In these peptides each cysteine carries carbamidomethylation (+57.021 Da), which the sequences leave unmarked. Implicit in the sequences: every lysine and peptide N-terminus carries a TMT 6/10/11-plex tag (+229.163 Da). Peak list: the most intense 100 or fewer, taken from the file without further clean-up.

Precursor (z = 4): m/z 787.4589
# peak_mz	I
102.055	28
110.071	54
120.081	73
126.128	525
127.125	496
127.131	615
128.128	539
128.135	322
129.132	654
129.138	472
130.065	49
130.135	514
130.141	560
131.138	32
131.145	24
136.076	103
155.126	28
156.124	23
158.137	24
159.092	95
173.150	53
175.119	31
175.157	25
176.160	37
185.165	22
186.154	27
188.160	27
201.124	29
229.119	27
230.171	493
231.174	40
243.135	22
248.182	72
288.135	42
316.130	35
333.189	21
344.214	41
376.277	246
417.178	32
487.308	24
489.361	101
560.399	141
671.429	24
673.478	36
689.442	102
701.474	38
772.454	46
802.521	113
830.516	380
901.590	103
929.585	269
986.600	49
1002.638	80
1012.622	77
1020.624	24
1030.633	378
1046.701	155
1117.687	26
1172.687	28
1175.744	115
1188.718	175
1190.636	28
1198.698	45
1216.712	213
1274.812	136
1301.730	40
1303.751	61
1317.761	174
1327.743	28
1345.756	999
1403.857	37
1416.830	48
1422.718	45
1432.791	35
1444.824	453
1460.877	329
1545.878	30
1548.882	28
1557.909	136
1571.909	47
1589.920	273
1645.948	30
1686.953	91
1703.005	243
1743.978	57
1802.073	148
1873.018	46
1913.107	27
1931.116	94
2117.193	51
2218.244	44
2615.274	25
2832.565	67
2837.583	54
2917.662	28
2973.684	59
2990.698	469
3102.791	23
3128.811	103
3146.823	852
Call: NKEVTWEVLEGEVEKEALK (0.99)
Explained intensity: 87%
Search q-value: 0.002
Protein: Lupus La protein (SSB, P05455)
Residues the ladder does not order: none
Annotated peaks:
imm(E) 102.06
tag reporter 126.13
tag reporter 127.13
tag reporter 127.13
tag reporter 128.13
tag reporter 128.14
tag reporter 129.13
tag reporter 129.14
tag reporter 130.14
tag reporter 130.14
tag reporter 131.14
tag reporter 131.15
imm(W) 159.09
int. VT 201.12
int. EV 229.12
intact tag 230.17
intact tag 13C 231.17
int. LE 243.14
int. TW 288.14
int. WE 316.13
b1 344.21
y1 376.28
int. TWE 417.18
int. KE 487.31
y2 489.36
y3 560.40
y4-H2O 671.43
a2 673.48
y4 689.44
b2 701.47
a3 802.52
b3 830.52
a4 901.59
b4 929.59
a5 1002.64
b5-H2O 1012.62
b5 1030.63
y5 1046.70
y6 1175.74
a6 1188.72
b6-H2O 1198.70
b6 1216.71
y7 1274.81
a7 1317.76
b7-H2O 1327.74
b7 1345.76
y8 1403.86
a8 1416.83
b8 1444.82
y9 1460.88
b9 1557.91
y10-H2O 1571.91
y10 1589.92
b10 1686.95
y11 1703.01
b11 1743.98
y12 1802.07
b12 1873.02
y13-H2O 1913.11
y13 1931.12
y14 2117.19
y15 2218.24
parent 3146.82

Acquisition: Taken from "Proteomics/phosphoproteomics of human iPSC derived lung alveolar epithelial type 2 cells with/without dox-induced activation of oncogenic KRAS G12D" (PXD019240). The biological material was derived from Homo sapiens. Tryptic digestion, TMT 10-plex labelling of eight samples, pooling, basic reversed-phase HPLC into 12 fractions; each fraction analysed directly for proteome and after phosphopeptide enrichment; HCD on Q Exactive HF-X; MaxQuant/Andromeda peak lists. Recorded for this sample: strain: iPSC line with NKX2-1 GFP and SFTPC tdTomato reporters; material: iPSC-derived alveolar epithelial type 2 cells; genotype: doxycycline-inducible KRAS G12D in AAVS1; extract: whole proteome; tmt mix: doxycycline vs vehicle. Proteolysis was carried out with trypsin. The data come from Q Exactive HF-X. Peaks come from MaxQuant's processed lists, in which most multiply charged fragments are given as 1+.